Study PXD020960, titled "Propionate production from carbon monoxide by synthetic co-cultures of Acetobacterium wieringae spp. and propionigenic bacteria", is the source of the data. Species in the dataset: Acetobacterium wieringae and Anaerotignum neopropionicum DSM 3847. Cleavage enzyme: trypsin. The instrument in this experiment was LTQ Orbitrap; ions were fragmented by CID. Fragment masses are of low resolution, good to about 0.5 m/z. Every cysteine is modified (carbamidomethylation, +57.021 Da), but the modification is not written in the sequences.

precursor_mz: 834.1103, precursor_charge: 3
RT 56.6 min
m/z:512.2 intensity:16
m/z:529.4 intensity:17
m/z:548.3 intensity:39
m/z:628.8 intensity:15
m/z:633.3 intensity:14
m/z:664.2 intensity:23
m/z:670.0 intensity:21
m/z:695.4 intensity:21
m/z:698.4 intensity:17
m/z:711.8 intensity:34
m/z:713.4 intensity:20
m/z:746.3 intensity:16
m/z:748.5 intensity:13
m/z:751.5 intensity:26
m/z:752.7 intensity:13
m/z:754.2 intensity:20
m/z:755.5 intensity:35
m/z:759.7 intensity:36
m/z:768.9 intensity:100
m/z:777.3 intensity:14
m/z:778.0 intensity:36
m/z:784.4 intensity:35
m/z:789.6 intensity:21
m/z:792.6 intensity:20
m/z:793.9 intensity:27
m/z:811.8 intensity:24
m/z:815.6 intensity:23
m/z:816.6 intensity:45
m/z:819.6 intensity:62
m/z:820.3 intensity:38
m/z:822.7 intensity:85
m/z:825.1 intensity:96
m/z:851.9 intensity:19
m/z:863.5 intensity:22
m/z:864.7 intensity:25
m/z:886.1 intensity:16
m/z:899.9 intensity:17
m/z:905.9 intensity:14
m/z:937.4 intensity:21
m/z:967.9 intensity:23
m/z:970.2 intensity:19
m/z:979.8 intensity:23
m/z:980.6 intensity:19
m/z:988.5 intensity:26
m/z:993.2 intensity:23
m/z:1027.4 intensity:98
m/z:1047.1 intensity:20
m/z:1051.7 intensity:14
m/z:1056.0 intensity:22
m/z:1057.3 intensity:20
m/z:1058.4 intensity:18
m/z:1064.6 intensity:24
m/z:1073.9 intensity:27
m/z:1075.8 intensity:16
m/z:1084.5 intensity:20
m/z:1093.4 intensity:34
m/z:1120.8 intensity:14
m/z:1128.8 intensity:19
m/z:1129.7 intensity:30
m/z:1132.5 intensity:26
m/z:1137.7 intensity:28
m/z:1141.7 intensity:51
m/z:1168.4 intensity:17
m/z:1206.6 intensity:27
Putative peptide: IIQGLGLGVEILDANMDSLTGNEK [almost certain]
Theoretical neutral mass: 2499.2891 Da
Error: +8.0 ppm
Explained intensity: 25%
Bonds covered: 10 of 23
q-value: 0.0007
Measured neutral mass: 2499.309 Da
Order taken from the database: Q3-L5, G6-L7, G8-V9, E10-I11, D13-M16, D17-L19, N22-K24
Peak assignments: 548.3 y5, 695.4 b7, 819.6 b16²⁺, 825.1 y15²⁺, 988.5 y19²⁺, 1027.4 b20²⁺, 1056.0 b21²⁺, 1093.4 b11, 1137.7 y22²⁺, 1206.6 b12